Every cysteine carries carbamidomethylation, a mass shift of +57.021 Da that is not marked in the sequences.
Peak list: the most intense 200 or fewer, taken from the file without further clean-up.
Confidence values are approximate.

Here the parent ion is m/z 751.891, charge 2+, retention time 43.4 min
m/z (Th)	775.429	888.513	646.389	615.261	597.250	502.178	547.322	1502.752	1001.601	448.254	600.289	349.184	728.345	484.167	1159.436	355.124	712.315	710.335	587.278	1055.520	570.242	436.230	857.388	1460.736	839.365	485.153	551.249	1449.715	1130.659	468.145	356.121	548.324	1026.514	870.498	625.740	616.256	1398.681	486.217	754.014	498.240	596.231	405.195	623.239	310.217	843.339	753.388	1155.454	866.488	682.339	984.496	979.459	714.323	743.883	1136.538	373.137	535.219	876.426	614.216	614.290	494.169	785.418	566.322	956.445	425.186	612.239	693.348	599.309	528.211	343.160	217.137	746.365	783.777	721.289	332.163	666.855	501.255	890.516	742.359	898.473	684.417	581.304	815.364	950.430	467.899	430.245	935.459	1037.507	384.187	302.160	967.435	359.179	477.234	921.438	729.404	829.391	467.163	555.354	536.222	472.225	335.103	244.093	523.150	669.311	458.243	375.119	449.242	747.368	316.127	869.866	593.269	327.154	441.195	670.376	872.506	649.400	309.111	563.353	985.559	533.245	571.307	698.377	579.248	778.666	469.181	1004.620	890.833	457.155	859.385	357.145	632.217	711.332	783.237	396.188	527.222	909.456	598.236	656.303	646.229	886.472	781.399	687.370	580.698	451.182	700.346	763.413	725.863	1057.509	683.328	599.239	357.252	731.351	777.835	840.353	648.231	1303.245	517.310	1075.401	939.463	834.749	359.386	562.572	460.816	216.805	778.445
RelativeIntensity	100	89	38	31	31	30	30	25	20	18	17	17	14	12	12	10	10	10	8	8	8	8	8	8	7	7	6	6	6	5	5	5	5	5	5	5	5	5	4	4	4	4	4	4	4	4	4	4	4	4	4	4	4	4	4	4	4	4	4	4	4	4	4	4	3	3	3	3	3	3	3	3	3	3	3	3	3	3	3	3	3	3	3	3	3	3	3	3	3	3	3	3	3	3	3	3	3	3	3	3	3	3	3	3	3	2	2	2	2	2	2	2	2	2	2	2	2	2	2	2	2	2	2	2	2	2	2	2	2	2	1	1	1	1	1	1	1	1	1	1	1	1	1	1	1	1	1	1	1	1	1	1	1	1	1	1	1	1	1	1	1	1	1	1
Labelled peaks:
ion	m/z
y3 +SSR	349.184
y4 +V	448.254
y5 +V	547.322
y6 +V	646.389
y7 +E	775.429
y8 +I	888.513
y9 +L	1001.601
y10 +E	1130.659
y12++ +EN	687.370
b3 +EEN	373.137
b4 +E	502.178
b5 +L	615.261
b6 +I	728.345
b7 +E	857.388
b8 +V	956.445
b9 +V	1055.520
y4-H2O	430.245
y8-H2O	870.498
b3-H2O	355.124
b4-H2O	484.167
b4-NH3	485.153
b5-H2O	597.250
b5-NH3	598.236
b6-H2O	710.335
b7-H2O	839.365
b7-NH3	840.353
b9-H2O	1037.507
a7	829.391
internal EN	244.093
internal ENEL	486.217
y5 iso1	548.324
b5-NH3 iso1	599.239
b6-H2O iso1	711.332
Rank 1: EENELIEVVVSSR - 99%
Formula: C63H107N17O25
Monoisotopic mass: 1501.7624 Da
Intensity explained: 55%
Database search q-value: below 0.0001

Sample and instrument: Sample source (organism): Flavobacterium johnsoniae. The peptides come from proteins digested with trypsin. Instrument = timsTOF Pro.